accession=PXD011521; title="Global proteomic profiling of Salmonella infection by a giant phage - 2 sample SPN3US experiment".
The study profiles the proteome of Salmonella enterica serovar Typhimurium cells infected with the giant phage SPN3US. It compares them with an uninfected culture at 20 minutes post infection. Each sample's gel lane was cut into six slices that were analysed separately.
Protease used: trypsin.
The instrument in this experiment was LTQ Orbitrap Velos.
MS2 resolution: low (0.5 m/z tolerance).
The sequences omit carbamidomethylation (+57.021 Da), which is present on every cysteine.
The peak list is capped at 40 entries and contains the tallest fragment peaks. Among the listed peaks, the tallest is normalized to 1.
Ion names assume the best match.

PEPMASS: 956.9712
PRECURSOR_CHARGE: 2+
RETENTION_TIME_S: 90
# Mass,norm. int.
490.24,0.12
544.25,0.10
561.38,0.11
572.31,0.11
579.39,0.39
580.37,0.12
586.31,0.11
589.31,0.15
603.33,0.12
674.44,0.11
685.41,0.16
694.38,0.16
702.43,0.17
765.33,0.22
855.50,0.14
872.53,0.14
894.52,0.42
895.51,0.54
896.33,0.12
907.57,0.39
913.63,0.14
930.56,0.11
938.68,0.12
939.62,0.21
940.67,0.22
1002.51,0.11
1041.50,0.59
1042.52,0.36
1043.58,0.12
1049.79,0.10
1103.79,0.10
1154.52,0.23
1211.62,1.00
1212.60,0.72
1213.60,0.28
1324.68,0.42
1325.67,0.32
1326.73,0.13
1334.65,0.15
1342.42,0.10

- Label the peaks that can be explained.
  579.39 [y5]; 694.38 [y6]; 765.33 [y7]; 894.52 [y8]; 1041.50 [y9]; 1154.52 [y10]; 1211.62 [y11]; 1324.68 [y12]; 907.57 [y16(2+)]; 589.31 [b5]; 702.43 [b6]; 872.53 [b8]; 1334.65 [b12]; 572.31 [b5-NH3]; 685.41 [b6-NH3]; 855.50 [b8-NH3]; 1002.51 [b9-NH3]; 674.44 [a6]; 561.38 [y5-H2O or a5]; 580.37 [y5 iso1]; 1042.52 [y9 iso1]; 1212.60 [y11 iso1]; 1325.67 [y12 iso1]

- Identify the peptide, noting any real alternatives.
  VPDNYIGLFEADSGFLR, probability 0.99

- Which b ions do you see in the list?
  b5, b6, b8 and b12.